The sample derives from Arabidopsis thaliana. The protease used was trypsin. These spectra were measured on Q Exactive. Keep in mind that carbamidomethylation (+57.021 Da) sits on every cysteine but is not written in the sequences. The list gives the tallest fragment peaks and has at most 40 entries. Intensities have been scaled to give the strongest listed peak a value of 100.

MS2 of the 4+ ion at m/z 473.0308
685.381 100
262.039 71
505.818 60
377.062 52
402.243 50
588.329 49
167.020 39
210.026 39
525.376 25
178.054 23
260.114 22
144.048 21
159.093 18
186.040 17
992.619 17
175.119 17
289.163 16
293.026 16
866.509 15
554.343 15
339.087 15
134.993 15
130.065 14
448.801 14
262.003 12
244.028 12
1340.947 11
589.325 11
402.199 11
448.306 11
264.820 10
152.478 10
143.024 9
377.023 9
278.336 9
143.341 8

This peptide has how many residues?
16 residues.

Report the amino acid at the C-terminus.
That is arginine (R).

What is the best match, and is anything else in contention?
* KLLGLKELDPPPWLNR	0.99

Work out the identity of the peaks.
m/z 175.119: y1 +R
m/z 289.163: y2 +N
m/z 402.243: y3 +L
m/z 588.329: y4 +W
m/z 685.381: y5 +P
m/z 525.376: b5
m/z 448.306: b8^2 +KEL
m/z 505.818: b9^2 +D
m/z 554.343: b10^2 +P
m/z 992.619: b9-H2O
m/z 159.093: immonium W

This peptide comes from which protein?
(thale cress) hypothetical protein (AT9943_LOCUS4842, A0A7G2E388), residues 276 to 291; number of other genes with the same peptide: 5.

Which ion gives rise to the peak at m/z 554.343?
You are looking at b10^2 at m/z 554.343, which corresponds to the first 10 residues (KLLGLKELDP), charge 2+.